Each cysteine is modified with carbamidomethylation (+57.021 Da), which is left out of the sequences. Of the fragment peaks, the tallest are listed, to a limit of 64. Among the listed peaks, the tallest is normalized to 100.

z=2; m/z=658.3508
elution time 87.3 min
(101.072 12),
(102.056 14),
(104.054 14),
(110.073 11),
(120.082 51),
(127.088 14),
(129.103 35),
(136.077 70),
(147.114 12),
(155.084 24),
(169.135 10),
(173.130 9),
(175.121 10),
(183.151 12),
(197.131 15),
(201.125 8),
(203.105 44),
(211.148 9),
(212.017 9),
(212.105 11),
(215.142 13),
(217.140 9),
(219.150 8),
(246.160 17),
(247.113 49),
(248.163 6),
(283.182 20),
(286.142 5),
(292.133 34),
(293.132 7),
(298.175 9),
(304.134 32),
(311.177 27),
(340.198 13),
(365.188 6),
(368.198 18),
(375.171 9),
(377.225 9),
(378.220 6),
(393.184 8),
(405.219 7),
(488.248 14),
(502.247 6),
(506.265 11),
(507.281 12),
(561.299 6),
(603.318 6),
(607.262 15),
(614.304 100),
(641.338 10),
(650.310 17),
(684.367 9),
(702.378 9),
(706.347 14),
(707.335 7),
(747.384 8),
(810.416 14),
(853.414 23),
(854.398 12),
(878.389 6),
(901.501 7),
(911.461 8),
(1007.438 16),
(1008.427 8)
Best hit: AGYITPVPGGVGPM
Probability correct: 0.99
Not ruled out: none
Modifications: none
Elemental formula: C60H94N14O17S
Error: +17.3 ppm
Protein's organism: Homo sapiens
Order not fixed by the main ion series: A1-Y3, P8-V11, P13-M14
Ion assignments: 101.072 = a2, 104.054 = imm. M, 136.077 = imm. Y, 212.105 = internal PGG, 247.113 = y2, 292.133 = b3, 298.175 = internal TPV, 304.134 = y3, 368.198 = internal PGGVG, 405.219 = b4, 488.248 = b5-H2O, 506.265 = b5, 603.318 = b6, 614.304 = y7, 684.367 = b7-H2O, 702.378 = b7, 810.416 = y9, 911.461 = y10

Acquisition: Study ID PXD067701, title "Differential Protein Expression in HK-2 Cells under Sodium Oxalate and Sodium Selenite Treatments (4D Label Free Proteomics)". Sampled organism(s): Homo sapiens. Experimental condition: strain: HK-2; material: cells. Digestion was done with trypsin. Acquisition: HCD on Q Exactive.